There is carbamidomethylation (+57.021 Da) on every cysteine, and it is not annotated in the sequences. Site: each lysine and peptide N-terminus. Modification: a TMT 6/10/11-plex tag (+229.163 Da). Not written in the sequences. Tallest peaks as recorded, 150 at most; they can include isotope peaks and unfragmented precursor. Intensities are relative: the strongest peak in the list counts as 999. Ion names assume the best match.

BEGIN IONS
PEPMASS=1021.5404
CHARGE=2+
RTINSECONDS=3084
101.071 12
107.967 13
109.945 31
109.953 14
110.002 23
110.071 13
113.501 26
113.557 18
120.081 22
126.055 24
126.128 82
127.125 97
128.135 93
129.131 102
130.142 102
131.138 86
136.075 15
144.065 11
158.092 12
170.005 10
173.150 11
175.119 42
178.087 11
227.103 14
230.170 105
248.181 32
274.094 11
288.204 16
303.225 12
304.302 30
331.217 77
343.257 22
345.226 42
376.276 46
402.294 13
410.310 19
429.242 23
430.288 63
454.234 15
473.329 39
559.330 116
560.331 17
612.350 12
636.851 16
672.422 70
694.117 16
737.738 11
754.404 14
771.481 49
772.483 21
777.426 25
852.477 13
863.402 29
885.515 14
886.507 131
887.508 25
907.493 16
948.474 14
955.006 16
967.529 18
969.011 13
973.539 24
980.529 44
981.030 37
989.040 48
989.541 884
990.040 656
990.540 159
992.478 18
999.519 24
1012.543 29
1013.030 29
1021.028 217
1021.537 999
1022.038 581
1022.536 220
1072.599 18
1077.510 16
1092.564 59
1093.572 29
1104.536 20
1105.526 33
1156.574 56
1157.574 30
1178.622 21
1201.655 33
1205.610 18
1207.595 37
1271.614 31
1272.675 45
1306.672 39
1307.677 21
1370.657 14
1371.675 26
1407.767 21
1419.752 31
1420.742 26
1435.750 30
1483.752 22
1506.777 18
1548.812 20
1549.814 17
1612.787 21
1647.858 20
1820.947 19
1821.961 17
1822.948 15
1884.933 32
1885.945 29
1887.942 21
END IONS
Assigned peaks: 175.119 -> y1, 288.204 -> y2, 1156.574 -> y10, 1271.614 -> y11, 1370.657 -> y12, 1483.752 -> y13, 1612.787 -> y14, 331.217 -> b1, 430.288 -> b2, 559.330 -> b3, 672.422 -> b4, 771.481 -> b5, 886.507 -> b6, 973.539 -> b7, 1072.599 -> b8, 1201.655 -> b9, 1272.675 -> b10, 1435.750 -> b11, 1506.777 -> b12, 158.092 -> y1-NH3, 777.426 -> y7-CH4SO, 1092.564 -> y10-CH4SO, 1207.595 -> y11-CH4SO, 1306.672 -> y12-CH4SO, 1419.752 -> y13-CH4SO, 1647.858 -> y15-CH4SO, 303.225 -> a1, 402.294 -> a2, 989.541 -> p-CH4SO^2, 1012.543 -> p-H2O^2, 1013.030 -> p-NH3^2, 1021.537 -> p^2, 136.075 -> imm Y, 230.170 -> cleaved tag, 126.128 -> reporter, 127.125 -> reporter, 128.135 -> reporter, 129.131 -> reporter, 130.142 -> reporter, 131.138 -> reporter, 560.331 -> b3+i, 772.483 -> b5+i, 887.508 -> b6+i, 990.040 -> p-CH4SO^2+i, 990.540 -> p-CH4SO^2+2i, 1022.038 -> p^2+i, 1022.536 -> p^2+2i, 1093.572 -> y10-CH4SO+i, 1157.574 -> y10+i, 1307.677 -> y12-CH4SO+i
Candidates:
1. TVEIVDSVEAYATM[Oxidation]LR: almost certain, 99%
Modified residues: oxidation on M14; Error: +2.8 ppm; Explained intensity: 79%; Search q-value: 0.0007; Protein's organism: Rattus norvegicus; Peptide ends: one end was not made by the enzyme; Order not fixed by the main ion series: T13-M14

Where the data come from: Derived from Rattus norvegicus. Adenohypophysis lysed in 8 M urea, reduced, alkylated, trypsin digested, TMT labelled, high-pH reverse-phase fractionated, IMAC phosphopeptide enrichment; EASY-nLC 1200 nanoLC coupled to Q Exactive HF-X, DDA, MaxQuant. Recorded for this sample: material: adenohypophysis; multiplexed conditions: negative control and GnRH (gonadorelin) treated. The protease used was trypsin. Fragmentation = HCD.